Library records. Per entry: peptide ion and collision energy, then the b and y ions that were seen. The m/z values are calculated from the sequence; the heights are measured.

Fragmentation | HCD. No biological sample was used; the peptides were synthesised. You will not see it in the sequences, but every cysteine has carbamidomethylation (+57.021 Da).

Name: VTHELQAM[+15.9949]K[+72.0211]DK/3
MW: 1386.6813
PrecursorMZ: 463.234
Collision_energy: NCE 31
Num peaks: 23
147.113 100 y(1)
169.595 1 b(3)^2+
201.123 24 b(2)
262.140 49 y(2)
290.658 6 b(5)^2+
305.149 15 y(4)^2+
338.182 73 b(3)
340.668 25 y(5)^2+
354.687 14 b(6)^2+
390.206 15 b(7)^2+
462.256 62 y(3)
467.225 47 b(4)
525.760 5 y(8)^2+
563.782 14 b(9)^2+
580.309 30 b(5)
594.290 1 y(9)^2+
609.291 54 y(4)
644.814 13 y(10)^2+
680.328 73 y(5)
708.367 2 b(6)
808.387 2 y(6)
1050.514 3 y(8)
1126.556 1 b(9)

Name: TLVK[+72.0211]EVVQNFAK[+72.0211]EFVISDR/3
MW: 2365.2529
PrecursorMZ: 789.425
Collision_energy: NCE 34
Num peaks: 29
175.119 48 y(1)
215.139 36 b(2)
290.146 11 y(2)
314.207 7 b(3)
322.187 1 b(5)^2+
377.178 59 y(3)
421.255 3 b(7)^2+
490.262 73 y(4)
514.324 16 b(4)
533.282 6 y(8)^2+
542.306 10 b(9)^2+
589.330 51 y(5)
615.840 3 b(10)^2+
643.366 30 b(5)
699.357 1 y(11)^2+
736.399 97 y(6)
742.435 48 b(6)
841.503 24 b(7)
865.441 100 y(7)
969.562 11 b(8)
1065.557 94 y(8)
1083.604 14 b(9)
1136.595 80 y(9)
1230.673 14 b(10)
1283.663 19 y(10)
1301.710 10 b(11)
1397.706 16 y(11)
1525.765 5 y(12)
1624.833 3 y(13)

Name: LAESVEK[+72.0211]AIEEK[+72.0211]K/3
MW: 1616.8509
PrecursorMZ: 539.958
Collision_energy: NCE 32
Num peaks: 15
147.113 14 y(1)
185.128 37 b(2)
314.171 6 b(3)
347.229 37 y(2)
359.703 5 y(5)^2+
415.219 29 b(7)^2+
605.314 100 y(4)
629.314 28 b(6)
636.322 3 b(11)^2+
718.398 49 y(5)
789.435 44 y(6)
829.430 5 b(7)
900.467 1 b(8)
989.551 4 y(7)
1013.551 7 b(9)

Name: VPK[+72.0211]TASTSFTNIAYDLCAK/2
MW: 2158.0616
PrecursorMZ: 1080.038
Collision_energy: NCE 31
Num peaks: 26
147.113 29 y(1)
197.128 43 b(2)
218.150 18 y(2)
378.181 3 y(3)
397.245 100 b(3)
498.292 68 b(4)
569.329 35 b(5)
584.787 7 y(10)^2+
656.361 31 b(6)
660.346 27 b(12)^2+
695.864 8 b(13)^2+
769.355 5 y(6)
777.396 5 b(14)^2+
834.909 1 b(15)^2+
840.392 2 y(7)
844.441 12 b(8)
881.919 3 y(16)^2+
891.451 3 b(16)^2+
953.476 17 y(8)
981.977 18 y(17)^2+
991.509 1 b(9)
1092.557 1 b(10)
1206.600 16 b(11)
1319.684 10 b(12)
1553.785 3 b(14)
1781.896 1 b(16)

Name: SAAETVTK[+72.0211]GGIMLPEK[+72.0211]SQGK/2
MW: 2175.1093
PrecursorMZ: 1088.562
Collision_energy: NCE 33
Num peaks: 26
147.113 3 y(1)
159.076 5 b(2)
204.134 7 y(2)
230.114 10 b(3)
332.193 5 y(3)
359.156 6 b(4)
419.225 18 y(4)
460.204 7 b(5)
559.272 4 b(6)
619.341 17 y(5)
660.320 4 b(7)
748.384 3 y(6)
809.429 3 y(14)^2+
845.436 100 y(7)
860.436 2 b(8)
917.457 2 b(9)
958.520 18 y(8)
974.479 3 b(10)
1087.563 2 b(11)
1089.561 25 y(9)
1202.645 5 y(10)
1259.666 12 y(11)
1316.688 34 y(12)
1516.804 9 y(13)
1617.852 12 y(14)
1716.920 2 y(15)

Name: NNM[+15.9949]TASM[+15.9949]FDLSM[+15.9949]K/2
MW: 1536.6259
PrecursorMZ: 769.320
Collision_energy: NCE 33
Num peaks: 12
147.113 100 y(1)
229.093 74 b(2)
294.148 42 y(2)
376.129 41 b(3)
381.180 82 y(3)
494.264 56 y(4)
609.291 32 y(5)
756.360 47 y(6)
903.395 13 y(7)
990.427 85 y(8)
1061.464 58 y(9)
1162.512 50 y(10)

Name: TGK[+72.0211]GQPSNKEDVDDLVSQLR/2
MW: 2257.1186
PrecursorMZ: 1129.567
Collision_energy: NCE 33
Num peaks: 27
175.119 43 y(1)
288.203 11 y(2)
359.193 51 b(3)
416.214 20 b(4)
416.262 7 y(3)
503.294 36 y(4)
544.273 22 b(5)
602.362 16 y(5)
715.446 54 y(6)
830.473 47 y(7)
857.934 64 y(15)^2+
945.500 28 y(8)
950.474 17 y(17)^2+
970.495 13 b(9)
1044.568 36 y(9)
1050.532 9 y(18)^2+
1099.538 11 b(10)
1159.595 39 y(10)
1214.565 9 b(11)
1288.638 48 y(11)
1416.733 23 y(12)
1428.660 9 b(13)
1530.776 13 y(13)
1543.687 7 b(14)
1617.808 9 y(14)
1714.861 100 y(15)
1899.941 6 y(17)

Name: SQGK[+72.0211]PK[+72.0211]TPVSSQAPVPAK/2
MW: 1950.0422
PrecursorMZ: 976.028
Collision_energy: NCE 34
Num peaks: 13
147.113 17 y(1)
216.098 54 b(2)
273.119 17 b(3)
315.203 55 y(3)
473.235 29 b(4)
511.324 36 y(5)
570.288 15 b(5)
582.361 14 y(6)
739.914 22 y(14)^2+
884.484 20 y(9)
1080.605 93 y(11)
1181.652 36 y(12)
1478.821 100 y(14)

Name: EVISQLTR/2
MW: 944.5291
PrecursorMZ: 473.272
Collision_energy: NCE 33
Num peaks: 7
175.119 90 y(1)
229.118 100 b(2)
276.167 45 y(2)
342.202 9 b(3)
389.251 60 y(3)
517.309 11 y(4)
557.293 2 b(5)

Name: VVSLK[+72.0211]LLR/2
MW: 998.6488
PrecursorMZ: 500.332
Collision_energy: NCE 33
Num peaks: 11
175.119 10 y(1)
199.144 15 b(2)
286.176 3 b(3)
288.203 5 y(2)
301.205 1 y(4)^2+
357.747 1 y(5)^2+
401.287 8 y(3)
601.403 20 y(4)
714.487 10 y(5)
801.519 100 y(6)
900.588 11 y(7)

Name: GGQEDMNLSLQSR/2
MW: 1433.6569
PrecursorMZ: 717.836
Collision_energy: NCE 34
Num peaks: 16
115.050 12 b(2)
175.119 51 y(1)
243.109 26 b(3)
262.151 25 y(2)
372.151 5 b(4)
390.210 28 y(3)
474.750 4 y(8)^2+
487.178 8 b(5)
503.294 24 y(4)
590.326 100 y(5)
703.410 59 y(6)
817.453 80 y(7)
845.346 3 b(8)
948.493 68 y(8)
1063.520 100 y(9)
1192.563 59 y(10)

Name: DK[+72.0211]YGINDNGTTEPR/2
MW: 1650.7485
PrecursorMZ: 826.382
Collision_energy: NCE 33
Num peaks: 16
175.119 20 y(1)
272.172 66 y(2)
316.150 71 b(2)
401.214 6 y(3)
479.214 22 b(3)
502.262 8 y(4)
536.235 18 b(4)
603.310 8 y(5)
649.319 4 b(5)
660.331 15 y(6)
774.374 41 y(7)
889.401 24 y(8)
1003.444 81 y(9)
1116.528 35 y(10)
1173.549 100 y(11)
1336.613 58 y(12)